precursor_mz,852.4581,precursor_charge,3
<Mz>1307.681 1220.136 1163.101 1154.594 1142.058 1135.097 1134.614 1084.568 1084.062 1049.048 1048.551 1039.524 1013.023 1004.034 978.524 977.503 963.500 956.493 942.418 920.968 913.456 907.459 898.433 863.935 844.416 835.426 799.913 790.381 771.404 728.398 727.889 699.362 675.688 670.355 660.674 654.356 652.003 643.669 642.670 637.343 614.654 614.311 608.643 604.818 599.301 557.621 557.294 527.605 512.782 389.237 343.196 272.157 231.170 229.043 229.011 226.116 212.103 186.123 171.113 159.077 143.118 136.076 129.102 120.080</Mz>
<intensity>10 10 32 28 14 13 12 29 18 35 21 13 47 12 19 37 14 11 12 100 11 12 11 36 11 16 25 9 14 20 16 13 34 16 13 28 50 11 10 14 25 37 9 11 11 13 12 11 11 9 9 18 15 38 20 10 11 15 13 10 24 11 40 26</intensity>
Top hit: KTKEQASHLGGAVFSGAGNIAAATGLV (99%)
PTMs: none
Formula: C111H183N33O36
Calculated mass: 2554.3503 Da
Share of listed intensity explained: 49%
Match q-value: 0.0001
Neutral mass: 2554.352 Da
Order not shown by the fragments: K1-A12, T24-G25, L26-V27
Labelled peaks:
- b19 2+, 920.968
- b21 2+, 1013.023
- b20 2+, 977.503
- b18 2+, 863.935
- b22 2+ M+1, 1049.048
- b25 2+, 1163.101
- y13-NH3, 1084.568
- b13 2+, 654.356
- b25-NH3 2+, 1154.594
- imm(F), 120.080
- b16 2+, 799.913
- b22 2+, 1048.551
- b23 2+, 1084.062
- int(TGL), 272.157
- b14 2+, 727.889
- b17 2+, 835.426
- y2, 231.170
- b15 2+, 771.404
- b22-H2O 2+, 1039.524
- b3-NH3 2+, 171.113
- b21-H2O 2+, 1004.034
- b12 2+, 604.818
- b13, 1307.681
- int(AS), 159.077
- int(ATGL), 343.196
- y4, 389.237

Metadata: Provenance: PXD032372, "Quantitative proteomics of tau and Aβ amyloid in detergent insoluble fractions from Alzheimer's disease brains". Source species: Homo sapiens. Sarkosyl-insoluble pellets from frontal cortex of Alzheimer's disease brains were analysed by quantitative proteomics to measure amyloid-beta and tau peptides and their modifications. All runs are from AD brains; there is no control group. Sample conditions: material: frontal cortex; clinical group: Alzheimer's disease. Digestion: Lys-N. Precursors were fragmented using HCD; instrument: Orbitrap Eclipse.